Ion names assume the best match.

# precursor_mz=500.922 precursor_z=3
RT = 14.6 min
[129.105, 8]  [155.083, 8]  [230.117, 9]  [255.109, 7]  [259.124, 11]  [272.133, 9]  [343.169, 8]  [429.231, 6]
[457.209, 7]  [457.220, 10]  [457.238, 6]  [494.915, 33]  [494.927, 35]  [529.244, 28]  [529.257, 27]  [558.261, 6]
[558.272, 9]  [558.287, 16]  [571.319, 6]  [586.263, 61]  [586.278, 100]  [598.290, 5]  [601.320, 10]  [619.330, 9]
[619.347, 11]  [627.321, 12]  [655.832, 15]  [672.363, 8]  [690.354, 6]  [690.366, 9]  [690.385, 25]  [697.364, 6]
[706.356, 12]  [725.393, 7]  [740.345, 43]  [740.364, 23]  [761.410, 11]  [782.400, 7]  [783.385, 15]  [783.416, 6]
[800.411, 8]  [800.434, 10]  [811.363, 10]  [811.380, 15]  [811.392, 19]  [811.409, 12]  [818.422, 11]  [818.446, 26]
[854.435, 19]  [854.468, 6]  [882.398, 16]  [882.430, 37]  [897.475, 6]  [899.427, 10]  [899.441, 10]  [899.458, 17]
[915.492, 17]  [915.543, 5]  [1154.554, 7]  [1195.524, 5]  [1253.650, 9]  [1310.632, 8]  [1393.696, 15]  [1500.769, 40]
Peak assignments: 619.35 -> y7; 690.39 -> y8 +A; 761.41 -> y9 +A; 818.45 -> y10 +G; 915.49 -> y11 +P; 272.13 -> b2 +RD; 343.17 -> b3 +A; 529.26 -> b4 +W; 586.28 -> b5 +G; 740.35 -> b7 +PG; 811.38 -> b8 +A; 882.43 -> b9 +A; 1154.55 -> b12 +KSG; 1253.65 -> b13 +V; 627.32 -> b13 2+; 1310.63 -> b14 +G; 655.83 -> b14 2+; 706.36 -> b15 2+ +T; 230.12 -> y3-H2O; 601.32 -> y7-H2O; 672.36 -> y8-H2O; 800.43 -> y10-H2O; 897.48 -> y11-H2O; 255.11 -> b2-NH3; 1393.70 -> b15-H2O; 697.36 -> b15-H2O 2+; 558.27 -> a5; 783.39 -> a8; 854.44 -> a9; 494.92 -> parent-H2O 3+; 1500.77 -> parent; 155.08 -> internal GP
Candidate: RDAWGPGAAKSGVGTA
Match confidence: almost certain
PTMs: none
Formula: C64H101N21O21
Intensity explained: 59%
Bonds covered: 12 of 15
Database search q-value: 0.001
Protein: Transferrin receptor protein 1 (TFRC, P02786)
Protein's organism: Homo sapiens
Stretches of unproven order: R1-D2, K10-G12

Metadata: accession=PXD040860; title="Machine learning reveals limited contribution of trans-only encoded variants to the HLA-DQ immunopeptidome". This one is from Homo sapiens. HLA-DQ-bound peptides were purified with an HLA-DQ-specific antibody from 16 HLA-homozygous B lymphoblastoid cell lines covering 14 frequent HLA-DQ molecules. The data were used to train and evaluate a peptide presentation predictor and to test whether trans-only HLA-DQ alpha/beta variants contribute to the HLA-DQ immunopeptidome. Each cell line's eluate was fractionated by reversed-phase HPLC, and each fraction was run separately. The sample: run type: fraction series; strain: IHW09043; material: HLA-homozygous B lymphoblastoid cells; medium: RPMI with 15% fetal bovine serum and sodium pyruvate; extract: HLA-DQ-bound peptides (SPVL3 antibody affinity eluate); fraction: RP-HPLC fraction 17. The peptides went into the measurement without being digested by a protease. Which instrument? TripleTOF 5600.